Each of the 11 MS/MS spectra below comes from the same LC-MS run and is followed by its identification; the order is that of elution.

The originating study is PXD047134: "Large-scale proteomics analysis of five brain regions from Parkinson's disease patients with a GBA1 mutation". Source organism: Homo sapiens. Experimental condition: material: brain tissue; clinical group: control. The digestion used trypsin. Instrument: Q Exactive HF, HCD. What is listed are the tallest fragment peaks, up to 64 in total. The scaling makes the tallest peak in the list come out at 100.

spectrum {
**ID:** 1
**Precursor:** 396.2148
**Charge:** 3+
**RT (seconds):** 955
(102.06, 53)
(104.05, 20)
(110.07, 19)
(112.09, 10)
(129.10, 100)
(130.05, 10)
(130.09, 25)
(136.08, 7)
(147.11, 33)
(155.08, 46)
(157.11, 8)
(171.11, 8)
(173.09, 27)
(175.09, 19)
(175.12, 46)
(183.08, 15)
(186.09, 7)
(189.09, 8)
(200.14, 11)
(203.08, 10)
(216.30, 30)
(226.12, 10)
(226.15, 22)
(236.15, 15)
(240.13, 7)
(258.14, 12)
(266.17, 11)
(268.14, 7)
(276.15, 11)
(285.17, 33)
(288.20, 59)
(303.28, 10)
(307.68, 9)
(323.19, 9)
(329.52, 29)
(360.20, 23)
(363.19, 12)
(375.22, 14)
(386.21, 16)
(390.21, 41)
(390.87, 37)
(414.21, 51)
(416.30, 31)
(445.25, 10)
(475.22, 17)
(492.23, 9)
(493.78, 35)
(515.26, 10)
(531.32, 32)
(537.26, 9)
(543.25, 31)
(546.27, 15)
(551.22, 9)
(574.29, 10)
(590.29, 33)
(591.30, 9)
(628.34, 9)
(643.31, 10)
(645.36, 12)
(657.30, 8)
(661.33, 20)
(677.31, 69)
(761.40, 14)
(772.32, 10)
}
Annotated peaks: {"147.11": "y1 +K", "276.15": "y2 +E", "375.22": "y3 +V", "761.40": "y6 +EEK", "445.25": "y7++ +K", "493.78": "y8++ +P", "329.52": "y8+++", "129.10": "y1-H2O", "130.09": "y1-NH3", "258.14": "y2-H2O", "307.68": "y5-H2O++", "183.08": "b2-H2O", "537.26": "b5-H2O", "102.06": "a1", "173.09": "a2", "390.21": "precursor-H2O+++"}
Hits:
- EAPKEEKVEK [very strong]
Modifications: none | Calculated monoisotopic mass: 1185.6241 Da | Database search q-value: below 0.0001 | Measured neutral mass: 1185.623 Da

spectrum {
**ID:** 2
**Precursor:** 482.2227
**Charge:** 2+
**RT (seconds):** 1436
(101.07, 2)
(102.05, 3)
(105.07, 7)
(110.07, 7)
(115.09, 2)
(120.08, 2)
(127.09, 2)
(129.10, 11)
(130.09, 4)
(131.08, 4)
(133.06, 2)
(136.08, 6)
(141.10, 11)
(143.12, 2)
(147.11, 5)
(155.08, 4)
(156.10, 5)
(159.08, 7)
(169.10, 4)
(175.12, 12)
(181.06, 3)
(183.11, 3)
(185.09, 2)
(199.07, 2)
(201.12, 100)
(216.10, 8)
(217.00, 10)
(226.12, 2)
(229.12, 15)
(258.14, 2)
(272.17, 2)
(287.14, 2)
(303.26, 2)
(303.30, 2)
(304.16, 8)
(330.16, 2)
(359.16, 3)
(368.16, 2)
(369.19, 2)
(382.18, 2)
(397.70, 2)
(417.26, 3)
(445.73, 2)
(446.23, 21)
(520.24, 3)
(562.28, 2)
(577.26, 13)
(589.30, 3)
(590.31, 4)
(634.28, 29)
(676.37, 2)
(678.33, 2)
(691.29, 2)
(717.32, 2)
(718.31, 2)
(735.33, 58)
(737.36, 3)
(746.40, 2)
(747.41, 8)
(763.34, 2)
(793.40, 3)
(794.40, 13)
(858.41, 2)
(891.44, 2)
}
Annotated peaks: {"175.12": "y1 +R", "304.16": "y2 +E", "520.24": "y4 +SE", "577.26": "y5 +G", "634.28": "y6 +G", "735.33": "y7 +T", "368.16": "y7++", "229.12": "b2 +DI", "330.16": "b3 +T", "287.14": "y2-NH3", "717.32": "y7-H2O", "359.16": "y7-H2O++", "201.12": "a2", "131.08": "int. TG-CO", "159.08": "int. TG", "216.10": "int. TGG", "102.05": "imm. E"}
Hits:
- DITGGSEER [very strong]
Modifications: none | Calculated monoisotopic mass: 962.4305 Da | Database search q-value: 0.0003 | Measured neutral mass: 962.431 Da

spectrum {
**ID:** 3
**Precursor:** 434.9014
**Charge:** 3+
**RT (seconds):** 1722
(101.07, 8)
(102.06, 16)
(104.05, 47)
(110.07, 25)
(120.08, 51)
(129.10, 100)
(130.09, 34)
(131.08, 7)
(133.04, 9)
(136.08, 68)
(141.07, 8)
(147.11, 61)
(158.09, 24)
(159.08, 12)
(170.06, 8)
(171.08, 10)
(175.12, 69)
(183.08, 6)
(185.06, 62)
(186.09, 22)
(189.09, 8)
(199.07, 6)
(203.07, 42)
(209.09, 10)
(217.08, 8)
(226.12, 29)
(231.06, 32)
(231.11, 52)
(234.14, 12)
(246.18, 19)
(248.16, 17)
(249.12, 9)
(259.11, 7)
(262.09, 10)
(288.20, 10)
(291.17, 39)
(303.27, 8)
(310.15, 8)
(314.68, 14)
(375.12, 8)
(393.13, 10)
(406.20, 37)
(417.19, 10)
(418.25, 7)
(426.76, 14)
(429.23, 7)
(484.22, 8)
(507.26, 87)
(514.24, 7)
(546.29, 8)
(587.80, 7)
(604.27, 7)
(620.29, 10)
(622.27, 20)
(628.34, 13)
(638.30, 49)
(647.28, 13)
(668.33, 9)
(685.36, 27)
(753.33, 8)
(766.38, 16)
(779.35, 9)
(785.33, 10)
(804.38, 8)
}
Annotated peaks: {"175.12": "y1 +R", "288.20": "y2 +I", "546.29": "y4 +EE", "804.38": "y6 +EE", "587.80": "y9++ +LEK", "158.09": "y1-NH3", "429.23": "precursor-NH3+++", "102.06": "imm. E"}
Hits:
- KLEKEEEEIR [strong]
Modifications: none | Calculated monoisotopic mass: 1301.6827 Da | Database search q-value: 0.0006 | Measured neutral mass: 1301.682 Da

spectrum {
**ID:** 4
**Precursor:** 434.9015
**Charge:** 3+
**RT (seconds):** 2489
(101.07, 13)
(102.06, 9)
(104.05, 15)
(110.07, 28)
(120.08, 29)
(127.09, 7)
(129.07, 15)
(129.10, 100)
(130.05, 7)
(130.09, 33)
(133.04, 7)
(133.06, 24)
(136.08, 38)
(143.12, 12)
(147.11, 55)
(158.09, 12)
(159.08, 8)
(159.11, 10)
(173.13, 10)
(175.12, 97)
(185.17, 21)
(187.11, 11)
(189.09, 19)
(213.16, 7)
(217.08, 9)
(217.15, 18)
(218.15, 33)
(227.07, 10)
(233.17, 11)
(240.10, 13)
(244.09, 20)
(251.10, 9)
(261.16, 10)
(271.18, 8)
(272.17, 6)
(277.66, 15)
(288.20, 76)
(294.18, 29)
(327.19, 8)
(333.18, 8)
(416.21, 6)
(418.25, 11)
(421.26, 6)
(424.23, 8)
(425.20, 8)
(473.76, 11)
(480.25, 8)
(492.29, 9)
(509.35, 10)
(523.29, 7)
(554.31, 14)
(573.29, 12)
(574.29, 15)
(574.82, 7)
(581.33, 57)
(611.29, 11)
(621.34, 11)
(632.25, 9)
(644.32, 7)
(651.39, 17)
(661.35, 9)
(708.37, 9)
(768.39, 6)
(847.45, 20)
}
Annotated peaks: {"147.11": "y1 +K", "661.35": "y5", "847.45": "y7 +SV", "424.23": "y7++", "473.76": "y8++ +V", "244.09": "b2 +DQ", "129.10": "y1-H2O", "130.09": "y1-NH3", "644.32": "y5-NH3", "227.07": "b2-NH3", "101.07": "imm. Q", "102.06": "imm. E"}
Hits:
- DQIVSVQEEKK [strong]
Modifications: none | Calculated monoisotopic mass: 1301.6827 Da | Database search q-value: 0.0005 | Measured neutral mass: 1301.683 Da

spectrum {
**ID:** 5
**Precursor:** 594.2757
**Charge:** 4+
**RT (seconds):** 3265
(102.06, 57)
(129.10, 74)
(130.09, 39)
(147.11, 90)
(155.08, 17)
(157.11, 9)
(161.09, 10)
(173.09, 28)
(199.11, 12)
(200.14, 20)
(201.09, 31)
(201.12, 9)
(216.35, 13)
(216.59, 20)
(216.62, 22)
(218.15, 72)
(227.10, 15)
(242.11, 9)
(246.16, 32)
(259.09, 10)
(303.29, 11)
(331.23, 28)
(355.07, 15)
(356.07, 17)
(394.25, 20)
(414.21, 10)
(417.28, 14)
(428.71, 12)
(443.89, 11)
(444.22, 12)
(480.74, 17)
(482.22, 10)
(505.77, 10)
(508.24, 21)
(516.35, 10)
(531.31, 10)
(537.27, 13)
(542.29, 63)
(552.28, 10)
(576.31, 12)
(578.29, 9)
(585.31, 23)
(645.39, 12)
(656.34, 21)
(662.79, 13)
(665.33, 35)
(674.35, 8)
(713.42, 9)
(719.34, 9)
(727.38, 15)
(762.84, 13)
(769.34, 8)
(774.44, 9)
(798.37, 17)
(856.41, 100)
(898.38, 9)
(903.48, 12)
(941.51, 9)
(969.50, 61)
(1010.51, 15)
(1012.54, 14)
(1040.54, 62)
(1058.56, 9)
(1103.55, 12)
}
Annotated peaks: {"147.11": "y1 +K", "417.28": "y4 +AAK", "516.35": "y5 +V", "645.39": "y6 +E", "903.48": "y8 +EE", "552.28": "y10++ +AE", "665.33": "y12++ +PE", "443.89": "y12+++", "201.09": "b2 +EA", "129.10": "y1-H2O", "130.09": "y1-NH3", "769.34": "b7-H2O", "898.38": "b8-H2O", "102.06": "a1", "173.09": "a2", "444.22": "y12+++ M+1"}
Hits:
- EAAEEKEEEPEAEEEEVAAKK [strong]
Modifications: none | Calculated monoisotopic mass: 2373.0707 Da | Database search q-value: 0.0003 | Measured neutral mass: 2373.074 Da
Further peaks fit a co-eluting peptide: RQELEAELAK, 2+, precursor 593.83. Ions: y2 218.15, y3 331.23, b3 414.21, y5 531.31, b5 656.34, b6 727.38, b7 856.41, b8 969.50, b9 1040.54

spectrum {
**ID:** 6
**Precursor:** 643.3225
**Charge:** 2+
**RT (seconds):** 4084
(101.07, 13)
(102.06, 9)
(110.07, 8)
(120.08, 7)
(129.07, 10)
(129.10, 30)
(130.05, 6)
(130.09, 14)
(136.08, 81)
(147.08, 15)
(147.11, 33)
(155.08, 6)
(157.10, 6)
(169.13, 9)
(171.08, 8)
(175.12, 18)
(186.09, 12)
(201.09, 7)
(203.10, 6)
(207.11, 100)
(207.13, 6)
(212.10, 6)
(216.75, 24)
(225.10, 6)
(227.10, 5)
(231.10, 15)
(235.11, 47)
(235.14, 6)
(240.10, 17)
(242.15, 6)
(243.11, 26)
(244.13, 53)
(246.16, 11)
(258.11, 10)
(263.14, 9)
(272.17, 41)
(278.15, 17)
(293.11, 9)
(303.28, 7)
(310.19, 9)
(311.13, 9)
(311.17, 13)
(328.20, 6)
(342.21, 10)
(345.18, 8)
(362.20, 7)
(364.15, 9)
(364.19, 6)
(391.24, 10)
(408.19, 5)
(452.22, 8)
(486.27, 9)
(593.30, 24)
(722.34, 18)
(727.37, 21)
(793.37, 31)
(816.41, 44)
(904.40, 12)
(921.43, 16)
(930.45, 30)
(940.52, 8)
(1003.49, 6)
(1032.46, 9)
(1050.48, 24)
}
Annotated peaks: {"147.11": "y1 +K", "362.20": "y3 +SQ", "816.41": "y7", "930.45": "y8 +N", "186.09": "b2 +AN", "243.11": "b3 +G", "129.10": "y1-H2O", "130.09": "y1-NH3", "345.18": "y3-NH3", "225.10": "b3-H2O", "101.07": "imm. Q", "102.06": "imm. E"}
Hits:
- ANGINPEDLSQK [very strong]
Modifications: none | Calculated monoisotopic mass: 1284.6310 Da | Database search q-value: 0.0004 | Measured neutral mass: 1284.630 Da

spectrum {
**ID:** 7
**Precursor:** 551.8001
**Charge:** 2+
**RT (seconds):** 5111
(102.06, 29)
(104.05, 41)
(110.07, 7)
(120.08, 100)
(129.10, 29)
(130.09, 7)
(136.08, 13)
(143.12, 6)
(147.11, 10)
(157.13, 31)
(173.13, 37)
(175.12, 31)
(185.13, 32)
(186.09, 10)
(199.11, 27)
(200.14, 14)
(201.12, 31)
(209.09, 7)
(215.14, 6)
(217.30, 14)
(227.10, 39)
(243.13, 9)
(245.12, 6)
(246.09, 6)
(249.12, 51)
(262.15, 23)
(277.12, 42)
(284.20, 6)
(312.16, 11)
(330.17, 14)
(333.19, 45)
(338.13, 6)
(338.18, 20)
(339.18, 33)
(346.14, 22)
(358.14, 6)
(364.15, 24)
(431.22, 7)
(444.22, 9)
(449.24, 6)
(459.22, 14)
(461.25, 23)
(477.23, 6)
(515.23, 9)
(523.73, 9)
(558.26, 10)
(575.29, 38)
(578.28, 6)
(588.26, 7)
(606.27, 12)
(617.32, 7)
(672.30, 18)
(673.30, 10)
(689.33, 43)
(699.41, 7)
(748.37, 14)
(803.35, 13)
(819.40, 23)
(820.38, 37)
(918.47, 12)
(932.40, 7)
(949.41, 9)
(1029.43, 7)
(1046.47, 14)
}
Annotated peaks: {"147.11": "y1 +K", "617.32": "y5", "748.37": "y6 +M", "819.40": "y7 +A", "918.47": "y8 +V", "185.13": "b2 +AL", "284.20": "b3 +V", "129.10": "y1-H2O", "130.09": "y1-NH3", "157.13": "a2", "102.06": "imm. E", "104.05": "imm. M"}
Hits:
- ALVAMNENLK [very strong]
Modifications: none | Calculated monoisotopic mass: 1101.5852 Da | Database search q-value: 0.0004 | Measured neutral mass: 1101.586 Da
Further peaks fit a co-eluting peptide: FESLEPEMNNQASR, 3+, precursor 551.25. Ions: y1 175.12, y2 262.15, b2 277.12, y3 333.19, b3 364.15, y4 461.25, b4 477.23, y5 575.29, b5 606.27, y6 689.33, y8 949.41, y9 1046.47

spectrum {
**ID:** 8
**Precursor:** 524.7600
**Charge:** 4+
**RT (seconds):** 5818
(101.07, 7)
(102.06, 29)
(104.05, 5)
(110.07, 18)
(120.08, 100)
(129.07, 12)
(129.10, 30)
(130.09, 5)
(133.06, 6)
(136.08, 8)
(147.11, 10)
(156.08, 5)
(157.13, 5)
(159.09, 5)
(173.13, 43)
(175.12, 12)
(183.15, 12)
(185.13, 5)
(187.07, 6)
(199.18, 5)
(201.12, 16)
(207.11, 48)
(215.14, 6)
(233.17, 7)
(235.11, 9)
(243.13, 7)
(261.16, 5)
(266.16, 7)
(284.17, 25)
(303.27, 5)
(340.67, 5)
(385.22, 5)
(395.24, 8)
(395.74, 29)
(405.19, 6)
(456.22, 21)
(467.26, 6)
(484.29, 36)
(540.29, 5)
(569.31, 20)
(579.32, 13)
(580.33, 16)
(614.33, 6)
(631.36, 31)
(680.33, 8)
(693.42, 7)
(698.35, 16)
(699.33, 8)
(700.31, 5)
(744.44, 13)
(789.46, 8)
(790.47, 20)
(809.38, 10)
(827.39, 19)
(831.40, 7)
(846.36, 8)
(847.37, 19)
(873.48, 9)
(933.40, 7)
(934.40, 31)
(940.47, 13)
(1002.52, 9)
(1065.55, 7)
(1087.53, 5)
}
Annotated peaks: {"175.12": "y1 +R", "540.29": "y4 +HVE", "1065.55": "y9", "831.40": "y15++", "235.11": "b2 +SF", "385.22": "y3-H2O", "207.11": "a2", "101.07": "imm. Q", "102.06": "imm. E", "110.07": "imm. H", "120.08": "imm. F"}
Hits:
- SFSLGDLSHSPQTAQHVER [strong]
Modifications: none | Calculated monoisotopic mass: 2095.0083 Da | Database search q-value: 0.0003 | Measured neutral mass: 2095.011 Da

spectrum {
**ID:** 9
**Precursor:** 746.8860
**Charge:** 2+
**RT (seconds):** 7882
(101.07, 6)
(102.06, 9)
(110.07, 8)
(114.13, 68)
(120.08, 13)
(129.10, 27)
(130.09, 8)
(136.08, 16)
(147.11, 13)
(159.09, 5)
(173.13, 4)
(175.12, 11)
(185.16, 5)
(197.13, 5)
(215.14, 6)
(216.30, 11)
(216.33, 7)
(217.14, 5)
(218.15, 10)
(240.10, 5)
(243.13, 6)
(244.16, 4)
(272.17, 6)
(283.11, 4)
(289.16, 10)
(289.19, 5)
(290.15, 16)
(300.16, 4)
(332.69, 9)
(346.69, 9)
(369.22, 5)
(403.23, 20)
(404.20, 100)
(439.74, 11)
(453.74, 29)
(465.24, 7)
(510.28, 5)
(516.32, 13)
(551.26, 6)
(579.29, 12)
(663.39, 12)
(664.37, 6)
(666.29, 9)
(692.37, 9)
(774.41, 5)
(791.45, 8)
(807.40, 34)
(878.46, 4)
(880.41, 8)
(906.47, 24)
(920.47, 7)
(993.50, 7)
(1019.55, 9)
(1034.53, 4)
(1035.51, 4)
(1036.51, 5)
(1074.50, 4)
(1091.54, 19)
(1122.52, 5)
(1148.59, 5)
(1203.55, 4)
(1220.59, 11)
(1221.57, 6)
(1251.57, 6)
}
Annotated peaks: {"175.12": "y1 +R", "289.16": "y2 +N", "551.26": "y4 +FD", "880.41": "y7 +ESL", "993.50": "y8 +I", "1122.52": "y9 +E", "1251.57": "y10 +E", "102.06": "imm. E", "120.08": "imm. F"}
Hits:
- KLEEIESLFDNR [strong]
Modifications: none | Calculated monoisotopic mass: 1491.7569 Da | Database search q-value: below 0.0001 | Measured neutral mass: 1491.757 Da

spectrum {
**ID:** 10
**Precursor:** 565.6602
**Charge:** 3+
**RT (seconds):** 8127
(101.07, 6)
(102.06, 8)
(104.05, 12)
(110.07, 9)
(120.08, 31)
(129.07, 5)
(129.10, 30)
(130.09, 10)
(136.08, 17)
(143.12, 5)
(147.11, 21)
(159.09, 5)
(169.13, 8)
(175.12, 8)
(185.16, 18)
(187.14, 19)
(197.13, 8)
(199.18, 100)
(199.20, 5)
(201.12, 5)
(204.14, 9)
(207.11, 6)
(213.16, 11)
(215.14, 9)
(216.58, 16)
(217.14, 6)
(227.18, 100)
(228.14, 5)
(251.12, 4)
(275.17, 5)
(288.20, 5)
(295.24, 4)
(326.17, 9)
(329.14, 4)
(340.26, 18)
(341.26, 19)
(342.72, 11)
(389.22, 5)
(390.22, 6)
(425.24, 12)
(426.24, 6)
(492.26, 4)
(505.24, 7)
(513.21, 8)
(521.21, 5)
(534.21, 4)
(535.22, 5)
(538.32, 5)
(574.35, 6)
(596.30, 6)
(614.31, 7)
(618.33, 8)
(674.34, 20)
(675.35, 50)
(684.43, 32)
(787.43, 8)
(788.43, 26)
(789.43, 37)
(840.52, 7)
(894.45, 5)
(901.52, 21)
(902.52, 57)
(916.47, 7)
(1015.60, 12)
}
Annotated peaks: {"147.11": "y1 +K", "684.43": "y6", "342.72": "y6++", "840.52": "y8 +GV", "215.14": "b2 +TI", "614.31": "b6", "129.10": "y1-H2O", "130.09": "y1-NH3", "197.13": "b2-H2O", "596.30": "b6-H2O", "187.14": "a2", "101.07": "imm. Q", "102.06": "imm. E"}
Hits:
- TIAEQAVAAGVPVEVIK [strong]
Modifications: none | Calculated monoisotopic mass: 1693.9614 Da | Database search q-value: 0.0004 | Measured neutral mass: 1693.959 Da

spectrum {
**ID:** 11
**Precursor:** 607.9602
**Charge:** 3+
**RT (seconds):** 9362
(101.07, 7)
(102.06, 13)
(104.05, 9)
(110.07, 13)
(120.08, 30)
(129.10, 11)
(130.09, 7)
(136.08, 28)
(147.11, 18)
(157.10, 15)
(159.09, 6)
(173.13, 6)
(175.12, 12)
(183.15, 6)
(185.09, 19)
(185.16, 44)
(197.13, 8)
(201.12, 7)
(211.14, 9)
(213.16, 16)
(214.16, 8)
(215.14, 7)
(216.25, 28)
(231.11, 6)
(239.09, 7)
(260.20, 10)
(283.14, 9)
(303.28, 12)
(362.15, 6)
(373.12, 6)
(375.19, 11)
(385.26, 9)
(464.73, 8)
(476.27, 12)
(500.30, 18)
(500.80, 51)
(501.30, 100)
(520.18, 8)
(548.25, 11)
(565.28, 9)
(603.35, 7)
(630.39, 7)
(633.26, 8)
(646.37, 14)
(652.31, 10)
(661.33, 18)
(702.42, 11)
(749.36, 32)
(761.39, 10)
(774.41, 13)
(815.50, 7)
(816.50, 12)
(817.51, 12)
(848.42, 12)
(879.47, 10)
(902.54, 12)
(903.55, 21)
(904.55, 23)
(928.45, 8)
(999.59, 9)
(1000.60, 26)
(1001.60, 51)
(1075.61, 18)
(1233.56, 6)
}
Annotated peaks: {"175.12": "y1 +R", "565.28": "y5", "283.14": "y5++", "652.31": "y6 +S", "749.36": "y7 +P", "375.19": "y7++", "548.25": "y5-NH3", "101.07": "imm. Q", "104.05": "imm. M", "120.08": "imm. F", "136.08": "imm. Y"}
Hits:
- YFLQGMGYIPSASMTR [strong]
Modifications: none | Calculated monoisotopic mass: 1820.8590 Da | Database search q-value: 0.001 | Measured neutral mass: 1820.859 Da